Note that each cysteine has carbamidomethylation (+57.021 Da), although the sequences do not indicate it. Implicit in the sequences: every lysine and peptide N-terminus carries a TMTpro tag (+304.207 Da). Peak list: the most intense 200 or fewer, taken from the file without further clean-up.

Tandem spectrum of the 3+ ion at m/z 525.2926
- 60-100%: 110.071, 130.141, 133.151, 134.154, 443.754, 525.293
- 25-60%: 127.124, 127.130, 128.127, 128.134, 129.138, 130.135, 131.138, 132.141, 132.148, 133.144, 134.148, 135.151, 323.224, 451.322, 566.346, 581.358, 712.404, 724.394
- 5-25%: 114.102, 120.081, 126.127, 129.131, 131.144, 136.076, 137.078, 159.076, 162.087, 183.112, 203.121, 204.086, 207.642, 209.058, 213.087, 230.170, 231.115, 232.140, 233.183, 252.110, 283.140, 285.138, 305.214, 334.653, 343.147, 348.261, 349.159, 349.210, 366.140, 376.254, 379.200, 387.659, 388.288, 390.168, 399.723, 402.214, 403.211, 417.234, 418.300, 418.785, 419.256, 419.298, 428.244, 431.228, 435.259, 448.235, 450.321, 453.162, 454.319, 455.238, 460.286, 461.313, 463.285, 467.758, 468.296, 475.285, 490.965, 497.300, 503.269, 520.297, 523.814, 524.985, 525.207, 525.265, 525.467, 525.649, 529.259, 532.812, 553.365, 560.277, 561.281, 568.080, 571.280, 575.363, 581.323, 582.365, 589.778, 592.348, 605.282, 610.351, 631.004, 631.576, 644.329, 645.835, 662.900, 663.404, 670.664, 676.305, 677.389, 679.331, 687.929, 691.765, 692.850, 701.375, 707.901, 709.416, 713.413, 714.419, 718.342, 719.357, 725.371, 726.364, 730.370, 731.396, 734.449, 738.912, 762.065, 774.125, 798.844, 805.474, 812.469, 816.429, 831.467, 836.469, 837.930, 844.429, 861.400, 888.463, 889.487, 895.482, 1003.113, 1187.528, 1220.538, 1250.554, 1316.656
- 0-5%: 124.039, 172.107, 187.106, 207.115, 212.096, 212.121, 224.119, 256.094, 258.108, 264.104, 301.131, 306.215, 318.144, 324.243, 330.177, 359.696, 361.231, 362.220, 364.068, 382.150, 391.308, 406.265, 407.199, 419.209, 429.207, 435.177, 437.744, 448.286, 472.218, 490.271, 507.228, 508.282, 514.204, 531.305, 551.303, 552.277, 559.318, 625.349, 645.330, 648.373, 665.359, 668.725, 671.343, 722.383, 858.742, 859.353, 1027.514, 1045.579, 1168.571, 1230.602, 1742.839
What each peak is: 110.071 imm. H, 120.081 imm. F, 126.127 tag reporter, 127.124 tag reporter, 127.130 tag reporter, 128.127 tag reporter, 128.134 tag reporter, 129.131 tag reporter, 129.138 tag reporter, 130.135 tag reporter, 130.141 tag reporter, 131.138 tag reporter, 131.144 tag reporter, 132.141 tag reporter, 132.148 tag reporter, 133.144 tag reporter, 133.151 tag reporter, 134.148 tag reporter, 134.154 tag reporter, 135.151 tag reporter, 305.214 whole tag, 348.261 a1+, 376.254 b1+, 417.234 y4-NH3++, 431.228 b5++, 451.322 y1+, 463.285 b2+, 514.204 internal NHFD, 525.293 precursor+++, 566.346 y2+, 592.348 b3-H2O+, 610.351 b3+, 724.394 b4+, 844.429 b5-NH3+
Potential peptides:
#1 ASFNHFDK: highly likely, 90%
Modified residues: only the fixed ones; Elemental formula: C60[13C]14H110N14[15N]4O19; Theoretical neutral mass: 1572.8546 Da; Mass error: +0.9 ppm; Share of listed intensity explained: 43%; Cleavages seen: 7 of 7; Precursor neutral mass: 1572.856 Da; Order not shown by the fragments: none

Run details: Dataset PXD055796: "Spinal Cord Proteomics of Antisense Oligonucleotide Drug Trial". Sample organism: Homo sapiens. Proteins were proteolysed with trypsin. Instrument: Orbitrap Astral, HCD.